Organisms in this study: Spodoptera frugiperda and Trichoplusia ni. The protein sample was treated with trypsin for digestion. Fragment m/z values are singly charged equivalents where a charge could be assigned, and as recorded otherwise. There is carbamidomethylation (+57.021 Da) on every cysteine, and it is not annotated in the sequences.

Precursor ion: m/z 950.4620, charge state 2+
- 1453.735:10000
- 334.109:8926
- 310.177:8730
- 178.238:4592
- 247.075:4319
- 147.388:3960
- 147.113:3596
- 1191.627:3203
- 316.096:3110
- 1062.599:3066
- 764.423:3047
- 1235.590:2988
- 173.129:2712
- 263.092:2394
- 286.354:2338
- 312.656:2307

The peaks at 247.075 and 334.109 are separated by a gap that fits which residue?
Gap of 87.034 observed, consistent with residue mass 87.032 for serine (S).

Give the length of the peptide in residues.
16 amino acid residues.

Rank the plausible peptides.
MDSIDFENALQNLVYK [0.99]

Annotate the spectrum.
147.113 y1 | 247.075 b2 | 310.177 y2 | 316.096 b3-H2O | 334.109 b3 | 764.423 y6 | 1062.599 y9 | 1191.627 y10 | 1453.735 y12

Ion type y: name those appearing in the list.
y1, y2, y6, y9, y10 and y12.

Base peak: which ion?
m/z 1453.735 corresponds to y12, i.e. the last 12 residues (DFENALQNLVYK), charge 1+.

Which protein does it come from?
Tyrosine-protein kinase receptor (LOC113501838, A0A7E5WE26, Trichoplusia ni), residues 759 to 774.

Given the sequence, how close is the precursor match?
Theory gives m/z 950.4615; the error is then +0.5 ppm.